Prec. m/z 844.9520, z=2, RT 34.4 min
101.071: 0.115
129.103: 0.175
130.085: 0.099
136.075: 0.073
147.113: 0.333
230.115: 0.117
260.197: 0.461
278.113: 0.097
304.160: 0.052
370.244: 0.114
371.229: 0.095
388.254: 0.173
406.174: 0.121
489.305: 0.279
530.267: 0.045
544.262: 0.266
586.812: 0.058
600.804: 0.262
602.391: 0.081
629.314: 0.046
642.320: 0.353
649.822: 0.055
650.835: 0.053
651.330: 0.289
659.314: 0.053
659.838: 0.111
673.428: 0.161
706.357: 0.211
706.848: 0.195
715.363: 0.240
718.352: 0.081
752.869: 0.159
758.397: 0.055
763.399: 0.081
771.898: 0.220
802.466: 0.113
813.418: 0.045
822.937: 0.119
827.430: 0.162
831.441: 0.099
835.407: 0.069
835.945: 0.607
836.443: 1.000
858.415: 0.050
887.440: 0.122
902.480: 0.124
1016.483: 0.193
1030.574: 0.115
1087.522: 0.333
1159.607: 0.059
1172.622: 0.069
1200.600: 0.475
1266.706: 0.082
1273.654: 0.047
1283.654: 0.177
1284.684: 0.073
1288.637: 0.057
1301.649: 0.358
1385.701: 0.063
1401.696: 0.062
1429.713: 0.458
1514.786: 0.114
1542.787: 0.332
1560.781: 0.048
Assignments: immonium Q (101.071) | y1-H2O (129.103) | y1-NH3 (130.085) | immonium Y (136.075) | y1 (147.113) | int. TQ (230.115) | y2 (260.197) | b2 (278.113) | y3-H2O (370.244) | y3-NH3 (371.229) | y3 (388.254) | b3 (406.174) | y4 (489.305) | b9^2 (544.262) | b10^2 (600.804) | y5 (602.391) | b11-H2O^2 (642.320) | b11^2 (651.330) | y6 (673.428) | b12-H2O^2 (706.357) | b12-NH3^2 (706.848) | b12^2 (715.363) | b6 (758.397) | b13^2 (771.898) | y7 (802.466) | precursor-H2O^2 (835.945) | precursor-NH3^2 (836.443) | b7 (887.440) | b8 (1016.483) | y9 (1030.574) | b9 (1087.522) | b10 (1200.600) | y11-NH3 (1266.706) | a11 (1273.654) | b11-H2O (1283.654) | b11 (1301.649) | b12 (1429.713) | b13 (1542.787)
Proposed peptide: YNQPRVEEALTQLK - confident, 99%
Modifications: none
Chemical formula: C74H121N21O24
Calculated monoisotopic mass: 1687.8893 Da
Mass error: +0.1 ppm
Share of listed intensity explained: 82%
Backbone bonds with an ion: 11 of 13
Precursor neutral mass: 1687.889 Da
Order taken from the database: Y1-N2, P4-R5

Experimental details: Sample details: run type: standard. Note that fragmentation was by HCD. Sample: chemically synthesised peptides.